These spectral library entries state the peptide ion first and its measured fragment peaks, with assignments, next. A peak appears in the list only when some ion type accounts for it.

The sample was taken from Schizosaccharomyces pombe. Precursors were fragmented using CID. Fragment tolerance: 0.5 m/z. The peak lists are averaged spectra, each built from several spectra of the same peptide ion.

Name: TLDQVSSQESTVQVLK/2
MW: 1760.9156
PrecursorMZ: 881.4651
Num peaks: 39
359.30 76 y3
487.30 302 y4
539.40 97 b5-H2O
557.40 120 b5
586.30 90 y5
626.40 65 b6-H2O
644.40 50 b6
687.40 123 y6
716.80 59 y13++
731.40 44 b7
774.50 399 y7
775.60 58 y7 M+1
841.50 74 b8-H2O
859.40 167 b8
903.50 259 y8
904.50 64 y8 M+1
970.50 53 b9-H2O
988.40 141 b9
1014.50 52 y9-NH3
1031.70 130 y9
1032.60 46 y9 M+1
1118.60 313 y10
1119.60 56 y10 M+1
1158.60 56 b11-H2O
1176.50 43 b11
1188.50 56 y11-NH3
1205.60 999 y11
1206.60 205 y11 M+1
1257.60 207 b12-H2O
1275.50 260 b12
1276.50 102 b12 M+1
1304.80 140 y12
1385.70 57 b13-H2O
1403.60 97 b13
1484.70 72 b14-H2O
1502.70 204 b14
1503.70 74 b14 M+1
1615.80 199 b15
1616.80 96 b15 M+1
Match confidence: near certain

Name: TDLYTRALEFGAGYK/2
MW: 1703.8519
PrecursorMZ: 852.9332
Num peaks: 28
367.30 45 y3
495.30 69 y5
624.40 56 y6-H2O
642.40 186 y6
643.40 51 y6 M+1
745.20 999 y13++
750.50 41 b6
751.50 24 b6 M+1
771.50 87 y7
772.60 29 y7 M+1
884.50 42 y8
934.60 86 b8
955.70 70 y9
956.60 31 y9 M+1
1063.50 226 b9
1064.60 103 b9 M+1
1111.60 23 y10
1210.60 76 b10
1211.60 44 b10 M+1
1267.60 37 b11
1268.60 26 b11 M+1
1310.70 23 a12
1338.70 74 b12
1339.60 49 b12 M+1
1395.60 105 b13
1396.70 109 b13 M+1
1558.90 72 b14
1559.80 44 b14 M+1
Match confidence: near certain

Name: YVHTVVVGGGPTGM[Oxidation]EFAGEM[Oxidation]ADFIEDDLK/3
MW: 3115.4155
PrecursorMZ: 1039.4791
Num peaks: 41
619.30 377 y5
681.40 181 b6-H2O
699.40 234 b6
732.40 347 y6
780.40 234 b7-H2O
798.50 408 b7
799.60 182 b7 M+1
824.60 261 b16++
860.10 376 b17++
879.40 447 y7
880.50 161 y7 M+1
912.50 142 b9
944.10 183 b19-H2O++
953.00 251 b19++
969.50 178 b10
975.60 193 y17++
994.60 537 y8
995.60 186 y8 M+1
1065.60 396 y9
1074.70 165 y19++
1119.50 310 b22++
1131.50 191 y21++
1151.10 170 y22-H2O++
1160.20 989 y22++
1167.70 145 b12
1193.30 295 b23++
1209.40 555 y23++
1212.60 395 y10
1213.50 207 y10 M+1
1240.70 156 b24-H2O++
1249.90 469 b24++
1259.30 236 y24++
1314.10 200 b25++
1341.60 152 y11
1398.60 999 y12
1399.60 493 y12 M+1
1429.40 355 b27++
1469.50 432 y13
1470.70 259 y13 M+1
1485.80 281 b28++
1616.80 197 y14
Match confidence: near certain

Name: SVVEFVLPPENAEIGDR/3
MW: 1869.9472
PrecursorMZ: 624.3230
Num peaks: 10
415.20 25 b4
460.30 28 y4
549.50 999 y10++ or b10++
589.30 67 y5
606.00 447 y11++
661.30 94 b6
662.40 21 b6 M+1
729.20 121 y13++
756.30 141 y7-H2O or b7-H2O
774.30 228 y7 or b7
Match confidence: near certain

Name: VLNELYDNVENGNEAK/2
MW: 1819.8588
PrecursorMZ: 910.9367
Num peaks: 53
456.30 82 b4
518.30 189 y5
552.30 59 b5-NH3
569.30 164 b5
615.30 106 y6-NH3
632.30 463 y6
633.40 97 y6 M+1
715.30 171 b6-NH3
732.40 185 b6
733.40 54 b6 M+1
743.40 140 y7-H2O
761.40 705 y7
762.40 131 y7 M+1
805.00 161 y14++
829.50 54 b7-H2O
830.40 71 b7-NH3
847.40 220 b7
848.50 63 b7 M+1
860.40 213 y8
902.00 57 parent-H2O++
944.40 105 b8-NH3
957.50 70 y9-NH3
961.40 65 b8
974.40 414 y9
975.40 108 y9 M+1
1043.50 270 b9-NH3
1044.50 68 b9-NH3 M+1
1060.40 393 b9
1061.50 92 b9 M+1
1071.40 57 y10-H2O
1072.40 117 y10-NH3
1089.40 832 y10
1090.50 214 y10 M+1
1171.60 60 b10-H2O
1172.50 134 b10-NH3
1189.50 263 b10
1190.50 75 b10 M+1
1234.50 68 y11-H2O
1235.50 144 y11-NH3
1252.50 999 y11
1253.50 293 y11 M+1
1303.50 134 b11
1304.60 55 b11 M+1
1360.60 65 b12
1365.60 218 y12
1366.60 81 y12 M+1
1474.60 75 b13
1494.60 68 y13
1586.60 89 b14-NH3
1603.70 157 b14
1604.70 73 b14 M+1
1674.70 106 b15
1675.80 66 b15 M+1
Match confidence: near certain